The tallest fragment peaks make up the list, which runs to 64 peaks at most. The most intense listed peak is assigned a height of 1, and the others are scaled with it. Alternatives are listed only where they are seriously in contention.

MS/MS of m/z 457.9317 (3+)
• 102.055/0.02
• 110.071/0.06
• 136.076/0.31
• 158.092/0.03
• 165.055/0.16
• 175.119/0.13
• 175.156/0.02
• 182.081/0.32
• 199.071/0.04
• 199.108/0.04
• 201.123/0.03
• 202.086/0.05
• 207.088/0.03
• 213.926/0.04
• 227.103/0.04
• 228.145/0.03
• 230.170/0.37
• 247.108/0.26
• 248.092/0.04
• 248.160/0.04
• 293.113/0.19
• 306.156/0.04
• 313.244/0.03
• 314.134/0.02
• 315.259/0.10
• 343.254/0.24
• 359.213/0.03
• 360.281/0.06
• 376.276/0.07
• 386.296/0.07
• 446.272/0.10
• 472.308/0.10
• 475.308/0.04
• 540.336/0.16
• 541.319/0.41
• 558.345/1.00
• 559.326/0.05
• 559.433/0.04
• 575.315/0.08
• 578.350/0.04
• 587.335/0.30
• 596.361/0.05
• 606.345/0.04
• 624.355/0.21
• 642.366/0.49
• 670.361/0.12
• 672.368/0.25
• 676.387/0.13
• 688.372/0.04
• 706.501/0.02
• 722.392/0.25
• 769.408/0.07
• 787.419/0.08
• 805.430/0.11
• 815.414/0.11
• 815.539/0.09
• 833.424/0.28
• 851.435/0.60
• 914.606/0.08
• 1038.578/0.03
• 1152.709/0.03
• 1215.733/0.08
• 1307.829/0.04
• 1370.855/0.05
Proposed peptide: NK[TMT6plex]DLPESALR 90%
PTMs: a TMT 6/10/11-plex tag on K2
Mass error: +0.9 ppm
Intensity explained: 17%
Bonds covered: 6 of 9
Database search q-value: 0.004
Protein match: Bifunctional purine biosynthesis protein ATIC (ATIC, P31939)
Position in protein: 407-416
Stretches of unproven order: N1-K2, S7-L9
Ions assigned:
• 102.055/0.02 E immonium
• 110.071/0.06 ?
• 136.076/0.31 ?
• 158.092/0.03 y1-17
• 165.055/0.16 ?
• 175.119/0.13 y1
• 175.156/0.02 ?
• 182.081/0.32 ?
• 199.071/0.04 ?
• 199.108/0.04 ?
• 201.123/0.03 ?
• 202.086/0.05 ?
• 207.088/0.03 ?
• 213.926/0.04 ?
• 227.103/0.04 ?
• 228.145/0.03 b2-17^2+
• 230.170/0.37 whole tag
• 247.108/0.26 ?
• 248.092/0.04 ?
• 248.160/0.04 ?
• 293.113/0.19 ?
• 306.156/0.04 ?
• 313.244/0.03 ?
• 314.134/0.02 ?
• 315.259/0.10 ?
• 343.254/0.24 ?
• 359.213/0.03 ?
• 360.281/0.06 ?
• 376.276/0.07 ?
• 386.296/0.07 ?
• 446.272/0.10 y4
• 472.308/0.10 b2
• 475.308/0.04 ?
• 540.336/0.16 ?
• 541.319/0.41 ?
• 558.345/1.00 ?
• 559.326/0.05 ?
• 559.433/0.04 ?
• 575.315/0.08 y5
• 578.350/0.04 ?
• 587.335/0.30 b3
• 596.361/0.05 ?
• 606.345/0.04 ?
• 624.355/0.21 ?
• 642.366/0.49 ?
• 670.361/0.12 ?
• 672.368/0.25 y6
• 676.387/0.13 ?
• 688.372/0.04 ?
• 706.501/0.02 ?
• 722.392/0.25 ?
• 769.408/0.07 ?
• 787.419/0.08 ?
• 805.430/0.11 ?
• 815.414/0.11 ?
• 815.539/0.09 ?
• 833.424/0.28 ?
• 851.435/0.60 ?
• 914.606/0.08 ?
• 1038.578/0.03 ?
• 1152.709/0.03 ?
• 1215.733/0.08 ?
• 1307.829/0.04 ?
• 1370.855/0.05 ?

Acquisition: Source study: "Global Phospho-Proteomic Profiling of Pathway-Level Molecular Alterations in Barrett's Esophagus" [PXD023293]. The analysed material came from Homo sapiens. The sample: material: esophageal biopsy; multiplexed: Barrett's esophagus, paired adjacent normal and non-Barrett's control biopsies. Protease: trypsin. Acquisition was done on Q Exactive HF-X. The software merged each recognised isotope cluster into one peak at charge 1.